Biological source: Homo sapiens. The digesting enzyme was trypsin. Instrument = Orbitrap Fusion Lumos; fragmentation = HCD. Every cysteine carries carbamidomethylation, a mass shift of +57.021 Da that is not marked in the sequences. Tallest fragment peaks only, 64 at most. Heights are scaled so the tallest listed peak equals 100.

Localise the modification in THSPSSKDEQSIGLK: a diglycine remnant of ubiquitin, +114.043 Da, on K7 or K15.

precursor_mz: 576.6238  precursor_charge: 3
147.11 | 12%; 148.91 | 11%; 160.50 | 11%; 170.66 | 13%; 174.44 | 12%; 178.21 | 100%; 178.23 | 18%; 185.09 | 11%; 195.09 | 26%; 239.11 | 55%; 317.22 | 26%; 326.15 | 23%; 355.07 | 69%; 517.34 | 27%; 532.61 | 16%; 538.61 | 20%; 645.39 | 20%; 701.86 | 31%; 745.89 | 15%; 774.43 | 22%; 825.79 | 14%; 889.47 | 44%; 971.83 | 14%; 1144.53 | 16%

With the modification on K7 there is a fit to y(3) at 317.22, y(5) at 517.34 and y(8) at 889.47; with it on K15 there is not. site: K7 | peptide: THSPSSK[GG]DEQSIGLK.

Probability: 99%
Fragment ions: 147.11 [y(1)], 185.09 [int SP], 239.11 [b(2)], 317.22 [y(3)], 326.15 [b(3)], 517.34 [y(5)], 645.39 [y(6)], 701.86 [y(12)^2], 774.43 [y(7)], 889.47 [y(8)]